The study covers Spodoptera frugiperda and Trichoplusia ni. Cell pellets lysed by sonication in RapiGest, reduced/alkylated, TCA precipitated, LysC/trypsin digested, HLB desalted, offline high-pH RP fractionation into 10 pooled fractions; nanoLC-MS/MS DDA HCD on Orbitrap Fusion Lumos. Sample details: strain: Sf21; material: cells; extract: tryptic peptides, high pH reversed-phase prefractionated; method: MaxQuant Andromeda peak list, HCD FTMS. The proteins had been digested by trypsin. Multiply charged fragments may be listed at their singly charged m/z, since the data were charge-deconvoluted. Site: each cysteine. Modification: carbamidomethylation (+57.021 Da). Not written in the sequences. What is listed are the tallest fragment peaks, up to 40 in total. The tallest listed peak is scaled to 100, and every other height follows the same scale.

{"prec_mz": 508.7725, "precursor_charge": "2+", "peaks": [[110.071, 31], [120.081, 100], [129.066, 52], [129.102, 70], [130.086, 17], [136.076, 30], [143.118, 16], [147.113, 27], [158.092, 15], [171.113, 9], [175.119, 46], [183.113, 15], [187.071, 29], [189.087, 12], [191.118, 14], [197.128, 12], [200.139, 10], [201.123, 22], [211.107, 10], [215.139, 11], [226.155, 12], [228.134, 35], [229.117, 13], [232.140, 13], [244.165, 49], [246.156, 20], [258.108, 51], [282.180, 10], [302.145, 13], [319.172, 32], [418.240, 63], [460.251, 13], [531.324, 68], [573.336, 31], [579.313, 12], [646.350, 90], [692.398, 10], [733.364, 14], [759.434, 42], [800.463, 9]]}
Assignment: AGELDIVSGR, probability 0.99
Modified residues: none; Precursor error: +0.6 ppm; Share of listed intensity explained: 48%; Measured neutral mass: 1015.530 Da; Order not shown by the fragments: A1-G2
Ions assigned: 646.350 y6; 531.324 y5; 418.240 y4; 129.066 b2; 258.108 b3; 175.119 y1; 759.434 y7; 319.172 y3; 187.071 internal-GE; 201.123 internal-LD-CO; 158.092 y1-NH3; 229.117 internal-LD; 302.145 y3-NH3; 232.140 y2